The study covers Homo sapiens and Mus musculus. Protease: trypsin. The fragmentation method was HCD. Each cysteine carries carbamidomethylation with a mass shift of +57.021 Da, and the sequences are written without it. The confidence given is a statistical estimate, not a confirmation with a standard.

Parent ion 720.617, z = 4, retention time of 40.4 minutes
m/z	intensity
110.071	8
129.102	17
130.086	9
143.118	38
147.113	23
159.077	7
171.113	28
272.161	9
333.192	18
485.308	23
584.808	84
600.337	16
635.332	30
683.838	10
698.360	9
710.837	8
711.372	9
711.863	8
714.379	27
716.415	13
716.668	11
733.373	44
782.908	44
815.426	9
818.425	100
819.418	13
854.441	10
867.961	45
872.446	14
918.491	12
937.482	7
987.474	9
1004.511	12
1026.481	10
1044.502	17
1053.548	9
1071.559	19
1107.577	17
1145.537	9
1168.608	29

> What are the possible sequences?
GIIDSTHTEQRQVVAVTGDGTNDGPALK - 0.99

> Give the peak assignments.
[(110.071, "imm. H"), (129.102, "y1-H2O"), (130.086, "y1-NH3"), (143.118, "a2"), (147.113, "y1"), (159.077, "int TG"), (171.113, "b2"), (272.161, "int AVT"), (485.308, "y5"), (600.337, "y6"), (683.838, "b12 2+"), (714.379, "y7"), (733.373, "b13 2+"), (782.908, "b14 2+"), (815.426, "y8"), (818.425, "b15 2+"), (854.441, "y9-H2O"), (867.961, "b16 2+"), (872.446, "y9"), (918.491, "b17 2+"), (987.474, "y10"), (1004.511, "b19 2+"), (1026.481, "y11-H2O"), (1044.502, "y11"), (1145.537, "y12")]

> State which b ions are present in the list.
b2, b12, b13, b14, b15, b16, b17 and b19.

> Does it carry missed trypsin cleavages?
n = 1; after R11.

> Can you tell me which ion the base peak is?
Ion: b15 2+. m/z: 818.425. Corresponds to the first 15 residues (GIIDSTHTEQRQVVA), charge 2+.